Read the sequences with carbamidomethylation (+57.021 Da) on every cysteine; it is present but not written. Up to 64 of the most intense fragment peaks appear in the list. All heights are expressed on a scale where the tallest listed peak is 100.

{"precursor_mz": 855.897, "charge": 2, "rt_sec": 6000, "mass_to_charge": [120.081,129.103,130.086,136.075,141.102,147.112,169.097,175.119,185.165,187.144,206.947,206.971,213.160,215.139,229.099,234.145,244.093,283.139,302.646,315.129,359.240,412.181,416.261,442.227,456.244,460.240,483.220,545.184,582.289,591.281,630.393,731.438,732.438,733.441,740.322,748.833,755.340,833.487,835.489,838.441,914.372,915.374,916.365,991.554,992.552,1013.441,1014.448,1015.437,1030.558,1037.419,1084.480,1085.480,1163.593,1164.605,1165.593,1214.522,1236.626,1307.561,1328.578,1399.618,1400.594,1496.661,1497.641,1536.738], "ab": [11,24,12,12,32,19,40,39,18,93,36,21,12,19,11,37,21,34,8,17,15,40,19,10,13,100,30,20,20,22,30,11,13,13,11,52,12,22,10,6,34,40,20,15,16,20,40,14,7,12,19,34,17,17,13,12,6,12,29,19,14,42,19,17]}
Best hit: TIPAN[+0.9840]EAVCYMPESK - fairly high; alternatively TIPANEAVCYMPESK via the M+1 peak - very low
Modifications: deamidation on N5
Chemical formula: C73H115N17O26S2
Explained intensity: 31%
Protein: Isoleucine--tRNA ligase, mitochondrial (IARS2, Q9NSE4)
Order taken from the database: T1-I2, P3-E6, C9-Y10, P12-E13
Peak identities (best match): [(147.112, "y1"), (234.145, "y2"), (460.240, "y4"), (591.281, "y5"), (914.372, "y7"), (1013.441, "y8"), (1084.480, "y9"), (215.139, "b2"), (129.103, "y1-H2O"), (130.086, "y1-NH3"), (442.227, "y4-H2O"), (187.144, "a2"), (136.075, "imm(Y)"), (915.374, "y7 13C")]

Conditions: organism=Homo sapiens. Recorded for this sample: strain: OVISE; material: cultured cells; genotype: ARID1A mutant with tet-inducible wild-type ARID1A; treatment: vehicle (DMSO); time: 96 h; medium: RPMI 1640 with 10% fetal calf serum. Fragmentation by HCD.